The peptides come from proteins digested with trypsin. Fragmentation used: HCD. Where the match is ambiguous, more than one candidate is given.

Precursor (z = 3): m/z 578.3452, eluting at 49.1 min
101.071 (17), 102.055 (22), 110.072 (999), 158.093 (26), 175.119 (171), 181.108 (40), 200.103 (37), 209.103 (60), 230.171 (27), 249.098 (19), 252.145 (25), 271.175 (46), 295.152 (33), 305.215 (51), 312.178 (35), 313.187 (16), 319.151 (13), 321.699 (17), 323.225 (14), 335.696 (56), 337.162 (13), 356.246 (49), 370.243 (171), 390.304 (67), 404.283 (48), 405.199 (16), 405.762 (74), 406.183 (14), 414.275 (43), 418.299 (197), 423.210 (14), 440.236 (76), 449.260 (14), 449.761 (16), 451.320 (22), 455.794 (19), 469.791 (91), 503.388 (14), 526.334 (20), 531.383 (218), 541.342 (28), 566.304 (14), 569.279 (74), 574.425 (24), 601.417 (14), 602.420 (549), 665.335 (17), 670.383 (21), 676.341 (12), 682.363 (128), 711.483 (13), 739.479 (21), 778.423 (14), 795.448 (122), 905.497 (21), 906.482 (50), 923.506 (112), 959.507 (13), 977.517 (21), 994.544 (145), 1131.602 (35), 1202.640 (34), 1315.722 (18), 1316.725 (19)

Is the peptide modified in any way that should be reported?
Yes - a TMTpro tag on the N-terminus.

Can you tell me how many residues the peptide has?
It contains 12 residues.

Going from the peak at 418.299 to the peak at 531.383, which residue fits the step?
Here the gap is 113.084, a match for leucine or isoleucine (L/I) with its residue mass of 113.084.

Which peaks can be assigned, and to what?
101.07 Imm-Q, 102.06 Imm-E, 110.07 Imm-H, 158.09 y1-NH3, 175.12 y1, 181.11 AH-CO internal, 200.10 AQ internal, 209.10 AH internal, 295.15 y2-NH3, 305.22 whole tag, 312.18 y2, 313.19 AQL internal, 337.16 HAQ internal, 370.24 b4^2, 390.30 a1, 405.76 b5^2, 418.30 b1, 423.21 y3-NH3, 440.24 y3, 469.79 b6^2, 503.39 a2, 526.33 b7^2, 531.38 b2, 566.30 y9^2, 569.28 y4, 574.43 a3, 602.42 b3, 665.34 y5-NH3, 682.36 y5, 711.48 a4, 739.48 b4, 778.42 y6-NH3, 795.45 y6, 905.50 y7-H2O, 906.48 y7-NH3, 923.51 y7, 977.52 y8-NH3, 994.54 y8, 1131.60 y9, 1202.64 y10, 1315.72 y11, 1316.73 y11+i

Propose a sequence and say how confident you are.
[TMTpro]-IIAHAQLLEQHR [0.99]

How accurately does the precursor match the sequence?
Error +4.0 ppm vs. calculated m/z 578.3429.

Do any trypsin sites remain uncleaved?
None.